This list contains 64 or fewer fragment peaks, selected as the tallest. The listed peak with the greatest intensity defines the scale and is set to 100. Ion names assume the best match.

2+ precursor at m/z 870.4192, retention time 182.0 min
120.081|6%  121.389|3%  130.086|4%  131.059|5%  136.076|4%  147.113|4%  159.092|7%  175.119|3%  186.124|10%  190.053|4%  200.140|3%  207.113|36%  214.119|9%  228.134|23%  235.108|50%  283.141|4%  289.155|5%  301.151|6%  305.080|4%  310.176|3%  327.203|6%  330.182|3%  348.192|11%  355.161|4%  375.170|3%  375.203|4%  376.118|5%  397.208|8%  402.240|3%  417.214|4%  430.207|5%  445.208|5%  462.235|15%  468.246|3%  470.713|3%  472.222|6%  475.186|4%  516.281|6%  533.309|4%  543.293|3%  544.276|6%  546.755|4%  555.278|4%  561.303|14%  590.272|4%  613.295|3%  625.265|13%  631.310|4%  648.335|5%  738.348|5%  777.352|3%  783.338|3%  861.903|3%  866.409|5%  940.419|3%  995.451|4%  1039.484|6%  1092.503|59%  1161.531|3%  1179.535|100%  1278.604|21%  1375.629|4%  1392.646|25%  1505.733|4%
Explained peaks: y1 at 147.113; y2 at 310.176; y3 at 397.208; y4 at 625.265; y5 at 738.348; y6 at 866.409; y7 at 995.451; y8 at 1092.503; y8^2 at 546.755; y9 at 1179.535; y9^2 at 590.272; y10 at 1278.604; y11 at 1392.646; y12 at 1505.733; b2 at 235.108; b3 at 348.192; b4 at 462.235; b5 at 561.303; b6 at 648.335; y1-NH3 at 130.086; y9-H2O at 1161.531; y11-NH3 at 1375.629; b3-H2O at 330.182; b4-NH3 at 445.208; b5-H2O at 543.293; b5-NH3 at 544.276; b6-NH3 at 631.310; a2 at 207.113; a5 at 533.309; precursor-NH3^2 at 861.903; int NV-CO at 186.124; int IN-CO at 200.140; int NV at 214.119; int IN at 228.134; int NVS-H2O at 283.141; int NVS at 301.151; int INV at 327.203; int PEQ at 355.161; int FIN at 375.203; int PEQI at 468.246; int PEQIC[Nethylmaleimide]S at 783.338; immonium F at 120.081; immonium Y at 136.076
Ranked matches:
#1 SFINVSPEQIC[Nethylmaleimide]SYK - 99%
Calculated monoisotopic mass: 1738.8236 Da | Share of listed intensity explained: 85% | Bonds covered: 12 of 13 | Order taken from the database: S1-F2

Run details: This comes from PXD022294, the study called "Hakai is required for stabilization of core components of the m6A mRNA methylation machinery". Biological source: Drosophila melanogaster. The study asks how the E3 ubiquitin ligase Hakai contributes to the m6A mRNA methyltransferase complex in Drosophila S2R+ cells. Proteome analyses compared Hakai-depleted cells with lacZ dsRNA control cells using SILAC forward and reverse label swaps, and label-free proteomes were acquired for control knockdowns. Sample details: strain: S2R+; material: cells; genotype: control knockdown (lacZ dsRNA). Peptides were produced with trypsin as the protease. Tandem mass spectra were obtained on Q Exactive Plus by means of HCD fragmentation.